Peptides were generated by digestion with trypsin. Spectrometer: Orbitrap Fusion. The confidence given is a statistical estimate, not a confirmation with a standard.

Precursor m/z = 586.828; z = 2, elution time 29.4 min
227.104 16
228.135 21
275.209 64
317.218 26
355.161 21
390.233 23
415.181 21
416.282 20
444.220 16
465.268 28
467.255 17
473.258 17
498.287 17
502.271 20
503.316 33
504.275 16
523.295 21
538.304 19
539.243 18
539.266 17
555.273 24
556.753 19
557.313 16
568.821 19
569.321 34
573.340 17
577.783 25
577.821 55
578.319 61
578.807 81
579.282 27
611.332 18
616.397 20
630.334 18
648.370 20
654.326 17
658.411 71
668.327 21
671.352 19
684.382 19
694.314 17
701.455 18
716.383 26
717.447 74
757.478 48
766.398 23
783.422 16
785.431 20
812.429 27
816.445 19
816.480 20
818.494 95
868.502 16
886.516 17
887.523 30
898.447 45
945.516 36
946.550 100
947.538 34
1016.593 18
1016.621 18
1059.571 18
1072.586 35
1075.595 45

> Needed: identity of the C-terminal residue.
K (lysine).

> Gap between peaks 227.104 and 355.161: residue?
The residue mass of glutamine (Q) is 128.059, which matches the gap of 128.057.

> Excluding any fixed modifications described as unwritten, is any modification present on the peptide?
None.

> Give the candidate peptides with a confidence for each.
PEQTTLLDKK (prob. 99%)

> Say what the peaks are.
275.209 → y2
390.233 → y3
503.316 → y4
616.397 → y5
717.447 → y6
818.494 → y7
946.550 → y8
1075.595 → y9
538.304 → y9²⁺
227.104 → b2
355.161 → b3
783.422 → b7
898.447 → b8
465.268 → y8-NH3²⁺
539.243 → b5-H2O
766.398 → b7-NH3
577.821 → prec-H2O²⁺
578.319 → prec-NH3²⁺

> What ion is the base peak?
m/z 946.550 represents y8, namely the last 8 residues (QTTLLDKK), charge 1+.

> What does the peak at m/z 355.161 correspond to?
At m/z 355.161: b3, corresponding to the first 3 residues (PEQ), charge 1+.